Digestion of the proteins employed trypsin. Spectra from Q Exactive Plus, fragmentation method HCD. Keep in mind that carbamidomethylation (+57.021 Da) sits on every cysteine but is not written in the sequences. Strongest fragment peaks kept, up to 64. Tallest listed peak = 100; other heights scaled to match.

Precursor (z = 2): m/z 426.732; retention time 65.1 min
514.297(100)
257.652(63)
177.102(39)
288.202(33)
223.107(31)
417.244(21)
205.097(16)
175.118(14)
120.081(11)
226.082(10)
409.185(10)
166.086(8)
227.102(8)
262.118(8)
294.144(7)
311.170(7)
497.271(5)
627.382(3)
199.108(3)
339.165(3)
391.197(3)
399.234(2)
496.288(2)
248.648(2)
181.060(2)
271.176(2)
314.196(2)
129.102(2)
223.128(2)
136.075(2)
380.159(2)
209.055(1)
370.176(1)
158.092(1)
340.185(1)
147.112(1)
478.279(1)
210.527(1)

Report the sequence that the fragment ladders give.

The precursor has m/z 426.732 and charge 2+, which gives a neutral mass of 851.449 Da.

From the C-terminus, the y series, with water plus one proton (19.018) as its origin:
y1 175.118: +156.100 = R
y2 288.202: +113.084 = L/I
y3 417.244: +129.042 = E
y4 514.297: +97.053 = P
y5 627.382: +113.085 = L/I
From the last y ion to the intact peptide (MH+): 225.07 = unidentified residues

b series | from N-terminus | start H+ (1.007):
b? 226.082: +225.075 = unidentified residues
b? 339.165: +113.083 = L/I

Sequence with mass gaps: [225.075 Da]LPELR. I and L are not distinguished.

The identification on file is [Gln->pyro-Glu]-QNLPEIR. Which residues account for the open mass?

225.075: [Gln->pyro-Glu]-QN, 225.075 by calculation
Calculated mass 851.450 Da; observed 851.449 Da.

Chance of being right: 0.99
Fragment matches: [(158.092, "y1-17"), (175.118, "y1"), (199.108, "int. PE-28"), (209.055, "b2-17"), (226.082, "b2"), (227.102, "int. PE"), (248.648, "y4-18(2+)"), (257.652, "y4(2+)"), (271.176, "y2-17"), (288.202, "y2"), (311.170, "a3"), (314.196, "y5(2+)"), (339.165, "b3"), (340.185, "int. LPE"), (399.234, "y3-18"), (417.244, "y3"), (496.288, "y4-18"), (497.271, "y4-17"), (514.297, "y4"), (627.382, "y5")]